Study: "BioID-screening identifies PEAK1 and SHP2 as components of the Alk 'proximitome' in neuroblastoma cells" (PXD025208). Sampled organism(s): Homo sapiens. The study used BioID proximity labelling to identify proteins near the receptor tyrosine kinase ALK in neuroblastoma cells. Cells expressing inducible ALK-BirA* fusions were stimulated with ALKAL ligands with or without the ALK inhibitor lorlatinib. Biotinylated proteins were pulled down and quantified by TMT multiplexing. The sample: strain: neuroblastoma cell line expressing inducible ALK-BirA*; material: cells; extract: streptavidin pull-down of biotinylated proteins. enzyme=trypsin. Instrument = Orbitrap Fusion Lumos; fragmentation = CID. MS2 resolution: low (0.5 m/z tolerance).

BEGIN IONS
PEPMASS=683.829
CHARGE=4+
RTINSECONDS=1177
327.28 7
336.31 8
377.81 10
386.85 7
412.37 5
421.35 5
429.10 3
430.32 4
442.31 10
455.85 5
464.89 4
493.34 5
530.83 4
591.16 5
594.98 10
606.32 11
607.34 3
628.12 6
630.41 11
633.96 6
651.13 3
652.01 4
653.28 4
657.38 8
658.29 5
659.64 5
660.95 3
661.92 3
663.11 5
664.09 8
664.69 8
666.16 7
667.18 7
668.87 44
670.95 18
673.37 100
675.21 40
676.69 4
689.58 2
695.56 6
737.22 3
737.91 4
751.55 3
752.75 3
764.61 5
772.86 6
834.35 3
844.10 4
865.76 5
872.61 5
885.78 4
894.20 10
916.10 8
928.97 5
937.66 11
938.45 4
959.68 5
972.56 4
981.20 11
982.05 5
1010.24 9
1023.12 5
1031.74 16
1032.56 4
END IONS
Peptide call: (tmtpro)-HTQTSSGGQAASSHEQ(deam)ARSSAGER (confidence 65%) / (tmtpro)-HTQTSSGGQAASSHEQAR(cit)SSAGER (confidence 10%) / anything else (confidence 25%)
Observed mass: 2731.287 Da
Fragment matches for the leading candidate: 606.32 -> y6, 894.20 -> y18^2, 937.66 -> y19^2, 981.20 -> y20^2, 1031.74 -> y21^2, 442.31 -> b1, 594.98 -> b9^2, 630.41 -> b10^2, 377.81 -> b4-H2O^2, 607.34 -> y6 M+1